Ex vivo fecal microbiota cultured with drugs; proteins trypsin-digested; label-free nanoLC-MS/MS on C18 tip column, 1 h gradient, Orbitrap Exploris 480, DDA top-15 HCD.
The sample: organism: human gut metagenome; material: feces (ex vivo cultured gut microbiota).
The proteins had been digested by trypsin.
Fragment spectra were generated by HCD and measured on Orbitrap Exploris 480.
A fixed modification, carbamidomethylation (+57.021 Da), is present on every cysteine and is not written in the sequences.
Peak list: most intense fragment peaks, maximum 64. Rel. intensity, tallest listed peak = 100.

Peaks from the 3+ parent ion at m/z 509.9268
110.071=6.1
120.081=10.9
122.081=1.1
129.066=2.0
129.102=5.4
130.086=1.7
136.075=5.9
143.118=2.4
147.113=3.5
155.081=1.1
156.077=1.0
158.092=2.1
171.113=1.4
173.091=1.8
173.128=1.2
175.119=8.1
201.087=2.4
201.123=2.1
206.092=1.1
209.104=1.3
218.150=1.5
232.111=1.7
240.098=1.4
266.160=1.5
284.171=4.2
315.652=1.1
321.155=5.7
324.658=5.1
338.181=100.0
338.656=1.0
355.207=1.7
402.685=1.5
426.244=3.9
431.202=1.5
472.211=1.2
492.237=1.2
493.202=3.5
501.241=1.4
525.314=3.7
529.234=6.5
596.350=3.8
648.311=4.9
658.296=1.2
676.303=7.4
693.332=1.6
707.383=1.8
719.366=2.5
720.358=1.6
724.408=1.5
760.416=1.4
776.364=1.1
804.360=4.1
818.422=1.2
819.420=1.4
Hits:
1) ERGEGFQQAVAAHK | 99%
Molecular formula: C65H102N22O21; Monoisotopic mass: 1526.7590 Da; Error: -0.3 ppm; Share of listed intensity explained: 75%; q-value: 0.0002; Neutral mass: 1526.759 Da
Fragment annotation: 338.181 [y3-NH3], 120.081 [F immonium], 676.303 [b6], 529.234 [b5], 110.071 [H immonium], 129.102 [y1-H2O], 648.311 [a6], 284.171 [y2], 804.360 [b7], 426.244 [y4], 596.350 [y6], 525.314 [y5], 147.113 [y1], 143.118 [int(AV-CO)], 707.383 [y7-NH3], 130.086 [y1-NH3], 355.207 [y3], 724.408 [y7], 266.160 [y2-H2O], 402.685 [b7²⁺], 171.113 [int(AV)], 501.241 [a5], 209.104 [int(AH)], 658.296 [b6-H2O], 472.211 [b4], 776.364 [a7], 338.656 [b6²⁺]